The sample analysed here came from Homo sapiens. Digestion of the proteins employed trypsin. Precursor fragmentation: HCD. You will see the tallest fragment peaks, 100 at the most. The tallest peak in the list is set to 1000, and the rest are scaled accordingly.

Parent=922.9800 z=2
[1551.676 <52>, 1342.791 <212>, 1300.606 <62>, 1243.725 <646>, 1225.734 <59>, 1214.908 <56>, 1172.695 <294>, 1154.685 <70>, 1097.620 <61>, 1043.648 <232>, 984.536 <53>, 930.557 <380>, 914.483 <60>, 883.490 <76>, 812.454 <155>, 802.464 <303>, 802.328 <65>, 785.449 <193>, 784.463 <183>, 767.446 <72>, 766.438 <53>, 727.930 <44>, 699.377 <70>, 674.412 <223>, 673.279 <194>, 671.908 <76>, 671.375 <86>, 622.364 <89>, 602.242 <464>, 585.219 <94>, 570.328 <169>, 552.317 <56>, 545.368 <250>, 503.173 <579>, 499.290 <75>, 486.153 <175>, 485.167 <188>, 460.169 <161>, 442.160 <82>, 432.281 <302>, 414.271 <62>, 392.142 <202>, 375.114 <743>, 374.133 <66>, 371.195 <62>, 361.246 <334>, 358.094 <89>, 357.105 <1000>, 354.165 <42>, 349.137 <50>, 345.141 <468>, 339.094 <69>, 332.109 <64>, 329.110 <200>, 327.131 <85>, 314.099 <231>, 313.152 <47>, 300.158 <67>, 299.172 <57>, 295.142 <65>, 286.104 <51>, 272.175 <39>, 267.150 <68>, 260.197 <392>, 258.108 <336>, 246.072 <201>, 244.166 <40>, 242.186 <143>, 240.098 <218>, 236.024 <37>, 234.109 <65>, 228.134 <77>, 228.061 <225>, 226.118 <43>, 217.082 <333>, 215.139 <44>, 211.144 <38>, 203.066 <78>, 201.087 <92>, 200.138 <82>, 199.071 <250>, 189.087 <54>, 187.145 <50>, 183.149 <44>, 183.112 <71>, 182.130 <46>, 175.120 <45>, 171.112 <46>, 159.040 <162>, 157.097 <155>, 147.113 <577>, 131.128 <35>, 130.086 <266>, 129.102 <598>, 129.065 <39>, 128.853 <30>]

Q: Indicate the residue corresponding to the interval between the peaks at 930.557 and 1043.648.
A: The distance between the peaks is 113.091, which fits the residue mass of leucine or isoleucine (L/I), 113.084.

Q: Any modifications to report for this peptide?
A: Yes. Reportable: carbamylation on the N-terminus.

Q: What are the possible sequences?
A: [Carbamyl]-DSEQVAELKQELATLK (prob. 0.99)

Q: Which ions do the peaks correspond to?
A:
357.105 → b3-H2O
375.114 → b3
1243.725 → y11
129.102 → y1-H2O
503.173 → b4
147.113 → y1
345.141 → internal SEQ
602.242 → b5
260.197 → y2
930.557 → y8
258.108 → internal EQ
361.246 → y3
217.082 → internal SE
802.464 → y7
432.281 → y4
1172.695 → y10
130.086 → y1-NH3
545.368 → y5
199.071 → internal SE-H2O
1043.648 → y9
228.061 → b2-H2O
674.412 → y6
240.098 → internal EQ-H2O
1342.791 → y12
246.072 → b2
673.279 → b6
785.449 → y7-NH3
485.167 → b4-H2O
784.463 → y7-H2O
486.153 → b4-NH3
159.040 → b1
242.186 → y2-H2O
585.219 → b5-NH3
201.087 → internal AE
622.364 → y11(2+)
327.131 → internal SEQ-H2O
200.138 → internal QV-CO
228.134 → internal QV
671.908 → y12(2+)
499.290 → internal ELKQ
1154.685 → y10-H2O
300.158 → internal VAE
802.328 → b7
371.195 → internal QEL
1300.606 → b11
414.271 → y4-H2O
914.483 → precursor-NH3(2+)
299.172 → internal QVA
189.087 → internal SE-CO
187.145 → internal TL-CO
171.112 → internal VA
215.139 → internal TL

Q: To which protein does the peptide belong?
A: General vesicular transport factor p115 (USO1, O60763), residues 783 to 798.

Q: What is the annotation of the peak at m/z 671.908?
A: The peak at m/z 671.908 comes from y12(2+), that is, the last 12 residues (VAELKQELATLK), charge 2+.

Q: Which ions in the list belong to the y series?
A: y1, y2, y3, y4, y5, y6, y7, y8, y9, y10, y11 and y12.